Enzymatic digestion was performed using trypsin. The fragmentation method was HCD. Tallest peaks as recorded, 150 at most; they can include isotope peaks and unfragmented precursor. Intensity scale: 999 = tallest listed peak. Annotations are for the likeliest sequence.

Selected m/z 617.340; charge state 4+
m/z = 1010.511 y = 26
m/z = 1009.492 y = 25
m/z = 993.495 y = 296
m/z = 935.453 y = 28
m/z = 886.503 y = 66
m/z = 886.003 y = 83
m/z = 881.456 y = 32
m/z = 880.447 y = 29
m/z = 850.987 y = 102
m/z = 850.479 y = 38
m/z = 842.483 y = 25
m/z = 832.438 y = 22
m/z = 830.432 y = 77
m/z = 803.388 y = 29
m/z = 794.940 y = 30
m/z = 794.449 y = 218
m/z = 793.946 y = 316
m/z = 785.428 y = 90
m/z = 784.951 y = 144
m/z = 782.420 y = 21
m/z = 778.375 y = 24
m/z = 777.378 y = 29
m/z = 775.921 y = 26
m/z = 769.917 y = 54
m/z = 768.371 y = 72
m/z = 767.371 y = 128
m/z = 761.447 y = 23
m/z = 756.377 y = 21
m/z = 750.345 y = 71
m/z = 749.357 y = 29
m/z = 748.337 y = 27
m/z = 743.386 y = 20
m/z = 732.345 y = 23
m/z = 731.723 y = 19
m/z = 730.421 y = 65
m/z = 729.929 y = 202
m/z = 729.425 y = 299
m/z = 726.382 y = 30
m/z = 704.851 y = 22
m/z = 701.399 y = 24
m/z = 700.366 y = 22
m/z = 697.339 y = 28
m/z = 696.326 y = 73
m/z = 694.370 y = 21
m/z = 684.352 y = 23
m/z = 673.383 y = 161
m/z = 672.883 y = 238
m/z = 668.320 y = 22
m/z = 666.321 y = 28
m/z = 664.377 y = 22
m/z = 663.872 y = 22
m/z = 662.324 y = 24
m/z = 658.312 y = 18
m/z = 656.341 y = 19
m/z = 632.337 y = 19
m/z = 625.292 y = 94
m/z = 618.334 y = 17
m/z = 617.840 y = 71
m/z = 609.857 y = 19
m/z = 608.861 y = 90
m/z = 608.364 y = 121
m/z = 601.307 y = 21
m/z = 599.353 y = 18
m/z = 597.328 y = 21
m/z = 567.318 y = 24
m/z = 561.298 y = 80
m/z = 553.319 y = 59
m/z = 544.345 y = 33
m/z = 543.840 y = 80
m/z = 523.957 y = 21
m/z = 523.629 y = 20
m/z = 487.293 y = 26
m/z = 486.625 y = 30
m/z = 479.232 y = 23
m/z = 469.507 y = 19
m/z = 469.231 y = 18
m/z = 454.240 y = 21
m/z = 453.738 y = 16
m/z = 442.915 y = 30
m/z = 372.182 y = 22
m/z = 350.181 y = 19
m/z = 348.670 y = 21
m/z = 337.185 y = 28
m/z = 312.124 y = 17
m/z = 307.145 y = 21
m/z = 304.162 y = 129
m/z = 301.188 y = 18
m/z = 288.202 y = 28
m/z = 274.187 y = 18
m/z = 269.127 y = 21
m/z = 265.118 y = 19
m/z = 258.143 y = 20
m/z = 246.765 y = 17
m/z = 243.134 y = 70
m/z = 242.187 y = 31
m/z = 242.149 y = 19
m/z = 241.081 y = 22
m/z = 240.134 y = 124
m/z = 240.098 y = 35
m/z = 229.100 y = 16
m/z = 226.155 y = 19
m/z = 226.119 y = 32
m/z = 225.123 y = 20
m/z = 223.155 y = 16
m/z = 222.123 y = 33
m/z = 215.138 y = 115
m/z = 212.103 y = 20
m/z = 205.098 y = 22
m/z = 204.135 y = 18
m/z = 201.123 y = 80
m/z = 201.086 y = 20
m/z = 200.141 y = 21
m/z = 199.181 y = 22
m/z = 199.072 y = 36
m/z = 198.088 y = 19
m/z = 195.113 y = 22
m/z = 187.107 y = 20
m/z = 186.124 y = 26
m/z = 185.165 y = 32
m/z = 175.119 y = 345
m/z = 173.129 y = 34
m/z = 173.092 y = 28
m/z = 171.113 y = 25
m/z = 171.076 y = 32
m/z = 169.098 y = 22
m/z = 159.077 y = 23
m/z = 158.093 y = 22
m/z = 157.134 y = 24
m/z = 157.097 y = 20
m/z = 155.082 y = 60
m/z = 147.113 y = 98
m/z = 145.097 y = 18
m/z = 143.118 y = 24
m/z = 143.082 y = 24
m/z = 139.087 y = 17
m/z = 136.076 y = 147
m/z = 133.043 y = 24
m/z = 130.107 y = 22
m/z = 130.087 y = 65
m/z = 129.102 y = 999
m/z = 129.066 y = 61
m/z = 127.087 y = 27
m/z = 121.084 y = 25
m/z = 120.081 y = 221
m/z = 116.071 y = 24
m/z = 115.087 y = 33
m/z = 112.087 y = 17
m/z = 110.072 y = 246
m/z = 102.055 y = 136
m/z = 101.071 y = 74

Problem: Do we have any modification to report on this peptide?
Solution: Yes. Present: cyclisation to pyroglutamate on the N-terminus.

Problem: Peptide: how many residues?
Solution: Its length is 20 residues.

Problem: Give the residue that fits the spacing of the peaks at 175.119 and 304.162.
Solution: The distance between the peaks is 129.043, which fits the residue mass of glutamate (E), 129.043.

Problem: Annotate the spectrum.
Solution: 175.12 -> y1 +R, 304.16 -> y2 +E, 487.29 -> y7^2+, 543.84 -> y8^2+ +L, 608.36 -> y9^2+ +E, 672.88 -> y10^2+ +E, 729.43 -> y11^2+ +L, 486.63 -> y11^3+, 793.95 -> y12^2+ +E, 850.48 -> y13^2+ +L, 567.32 -> y13^3+, 886.00 -> y14^2+ +A, 240.13 -> b2 +(pyro)-QK, 625.29 -> b5 +QQE, 696.33 -> b6 +A, 348.67 -> b6^2+, 767.37 -> b7 +A, 880.45 -> b8 +L, 1009.49 -> b9 +E, 158.09 -> y1-17, 700.37 -> y5-17, 599.35 -> y9-18^2+, 663.87 -> y10-18^2+, 664.38 -> y10-17^2+, 784.95 -> y12-18^2+, 785.43 -> y12-17^2+, 222.12 -> b2-18, 350.18 -> b3-18, 479.23 -> b4-17, 749.36 -> b7-18, 750.35 -> b7-17, 101.07 -> imm Q, 102.06 -> imm E, 112.09 -> imm R-17, 544.35 -> y8^2+ isotope, 608.86 -> y9^2+ isotope, 673.38 -> y10^2+ isotope, 729.93 -> y11^2+ isotope, 768.37 -> b7 isotope, 794.45 -> y12^2+ isotope, 881.46 -> b8 isotope, 886.50 -> y14^2+ isotope

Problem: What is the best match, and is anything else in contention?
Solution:
- (pyro)-QKQQEAALELEELKKKREER - confident